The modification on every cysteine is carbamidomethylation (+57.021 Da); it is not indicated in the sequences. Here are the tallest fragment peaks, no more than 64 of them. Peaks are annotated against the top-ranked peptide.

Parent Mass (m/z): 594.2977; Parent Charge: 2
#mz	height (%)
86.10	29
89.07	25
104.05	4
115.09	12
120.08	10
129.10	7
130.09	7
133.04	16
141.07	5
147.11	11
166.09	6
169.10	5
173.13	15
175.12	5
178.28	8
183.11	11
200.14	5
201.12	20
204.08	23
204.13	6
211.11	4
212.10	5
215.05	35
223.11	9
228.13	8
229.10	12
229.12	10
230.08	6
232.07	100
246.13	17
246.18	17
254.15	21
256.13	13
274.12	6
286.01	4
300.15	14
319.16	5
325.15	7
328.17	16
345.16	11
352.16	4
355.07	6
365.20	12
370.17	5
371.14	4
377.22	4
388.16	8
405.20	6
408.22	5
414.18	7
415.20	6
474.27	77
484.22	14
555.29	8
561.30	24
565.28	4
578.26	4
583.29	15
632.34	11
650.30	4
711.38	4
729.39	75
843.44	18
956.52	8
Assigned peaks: 147.11 is y1 +K | 246.18 is y2 +V | 377.22 is y3 +M | 474.27 is y4 +P | 561.30 is y5 +S | 632.34 is y6 +A | 729.39 is y7 +P | 365.20 is y7++ | 843.44 is y8 +N | 956.52 is y9 +L | 232.07 is b2 +AC | 345.16 is b3 +L | 129.10 is y1-H2O | 130.09 is y1-NH3 | 711.38 is y7-H2O | 204.08 is a2 | 169.10 is internal PA | 200.14 is internal LN-CO | 212.10 is internal NP | 228.13 is internal LN | 229.10 is internal PM | 246.13 is internal CL-CO | 256.13 is internal PAS | 274.12 is internal CL | 328.17 is internal PMV | 370.17 is internal NPAS | 388.16 is internal CLN | 415.20 is internal SPMV | 484.22 is internal PASPM | 583.29 is internal PASPMV | 86.10 is immonium L/I | 104.05 is immonium M | 133.04 is immonium C(cam)
Peptide call: ACLNPASPMVK, probability 99%
Monoisotopic mass: 1186.5839 Da
Source protein: C-X-C motif chemokine 2 (CXCL2, P19875)
Protein positions: 84-94
Protein's organism: Homo sapiens

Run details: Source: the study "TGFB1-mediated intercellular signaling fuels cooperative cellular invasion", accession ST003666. In terms of species, the sample is from Homo sapiens. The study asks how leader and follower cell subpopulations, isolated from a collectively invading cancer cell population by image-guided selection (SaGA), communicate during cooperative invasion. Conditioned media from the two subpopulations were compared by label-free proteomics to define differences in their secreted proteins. Conditions of this sample: material: conditioned medium; strain: leader subpopulation. The peptides come from proteins digested with trypsin. Fragmentation by HCD; spectra measured on Thermo Orbitrap Fusion Lumos Tribrid.